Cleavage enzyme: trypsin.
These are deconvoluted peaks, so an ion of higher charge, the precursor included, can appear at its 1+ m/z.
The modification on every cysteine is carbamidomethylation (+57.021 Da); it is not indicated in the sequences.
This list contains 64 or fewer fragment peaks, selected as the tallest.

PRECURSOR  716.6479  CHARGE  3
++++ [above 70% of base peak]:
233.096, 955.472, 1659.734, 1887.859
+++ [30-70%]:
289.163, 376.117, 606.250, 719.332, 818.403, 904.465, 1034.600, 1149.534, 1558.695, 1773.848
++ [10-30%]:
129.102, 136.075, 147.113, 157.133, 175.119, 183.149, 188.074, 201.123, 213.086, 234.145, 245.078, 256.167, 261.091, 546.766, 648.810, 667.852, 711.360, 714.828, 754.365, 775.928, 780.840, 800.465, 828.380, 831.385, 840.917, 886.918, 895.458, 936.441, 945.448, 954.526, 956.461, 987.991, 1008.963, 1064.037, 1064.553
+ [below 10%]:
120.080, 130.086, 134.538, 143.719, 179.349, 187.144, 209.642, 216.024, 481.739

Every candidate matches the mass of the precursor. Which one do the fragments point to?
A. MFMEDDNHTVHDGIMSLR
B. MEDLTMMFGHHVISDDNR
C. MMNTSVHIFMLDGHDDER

B fits best. The number of matched b and y ions is 2 for A, 16 for B and 2 for C.

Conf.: firm
Identified fragments: 120.080 = F immonium, 175.119 = y1, 201.123 = int. IS, 233.096 = a2, 245.078 = int. ED, 261.091 = b2, 289.163 = y2, 376.117 = b3, 546.766 = y9(2+), 606.250 = y5, 648.810 = y11(2+), 719.332 = y6, 818.403 = y7, 886.918 = y15(2+), 955.472 = y8, 1008.963 = y17(2+), 1149.534 = y10, 1558.695 = y13, 1659.734 = y14, 1887.859 = y16